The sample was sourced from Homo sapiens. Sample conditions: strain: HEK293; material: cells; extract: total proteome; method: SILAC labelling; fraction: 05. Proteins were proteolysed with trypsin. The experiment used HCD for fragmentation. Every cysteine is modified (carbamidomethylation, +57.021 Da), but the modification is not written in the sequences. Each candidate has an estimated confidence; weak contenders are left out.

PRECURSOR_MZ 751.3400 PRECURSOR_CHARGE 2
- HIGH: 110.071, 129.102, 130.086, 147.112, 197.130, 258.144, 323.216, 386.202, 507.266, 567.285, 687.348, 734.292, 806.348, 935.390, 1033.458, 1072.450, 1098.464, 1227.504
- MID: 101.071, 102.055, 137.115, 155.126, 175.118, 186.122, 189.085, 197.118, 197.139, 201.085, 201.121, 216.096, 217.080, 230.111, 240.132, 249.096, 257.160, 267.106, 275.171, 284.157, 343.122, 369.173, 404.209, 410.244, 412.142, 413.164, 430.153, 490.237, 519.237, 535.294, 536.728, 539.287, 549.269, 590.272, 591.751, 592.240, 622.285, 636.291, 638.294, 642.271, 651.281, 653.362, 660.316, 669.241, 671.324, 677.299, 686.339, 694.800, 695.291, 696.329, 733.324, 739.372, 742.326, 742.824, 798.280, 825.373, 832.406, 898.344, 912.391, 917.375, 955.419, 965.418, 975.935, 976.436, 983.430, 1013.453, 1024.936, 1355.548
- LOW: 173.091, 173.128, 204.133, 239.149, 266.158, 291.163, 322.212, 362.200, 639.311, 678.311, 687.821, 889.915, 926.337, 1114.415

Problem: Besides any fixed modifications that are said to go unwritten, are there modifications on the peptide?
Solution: No.

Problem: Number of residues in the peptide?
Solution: 13 residues.

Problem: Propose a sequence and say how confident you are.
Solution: LSTQHEESADEQK (near certain)

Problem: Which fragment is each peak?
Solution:
ion	m/z
imm Q	101.071
imm E	102.055
imm H	110.071
y1-H2O	129.102
y1-NH3	130.086
y1	147.112
a2	173.128
int. ST	189.085
b2	201.121
int. ES	217.080
int. TQ	230.111
int. HE-H2O	249.096
y2-H2O	257.160
y2-NH3	258.144
int. HE	267.106
y2	275.171
b3-H2O	284.157
y3-H2O	386.202
y3	404.209
y4	519.237
y9++	536.728
a5	539.287
b5-H2O	549.269
b5	567.285
y5	590.272
y10-H2O++	591.751
y10-NH3++	592.240
y11-H2O++	642.271
y11++	651.281
y6	677.299
b6-H2O	678.311
y12++	694.800
b6	696.329
parent-H2O++	742.326
parent-NH3++	742.824
y7	806.348
b7	825.373
b8	912.391
y8-H2O	917.375
y8	935.390
b9-H2O	965.418
b9	983.430
y9	1072.450
b10	1098.464
b11	1227.504
b12	1355.548

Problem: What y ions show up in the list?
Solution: y1, y2, y3, y4, y5, y6, y7, y8, y9, y11 and y12.

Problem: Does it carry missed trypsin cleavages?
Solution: Missed sites: 0.

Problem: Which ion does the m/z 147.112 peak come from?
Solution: m/z 147.112 is identified as y1, representing the last residue (K), charge 1+.

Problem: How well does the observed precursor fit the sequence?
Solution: The theoretical value, m/z 751.3419, yields a relative error of -2.5 ppm.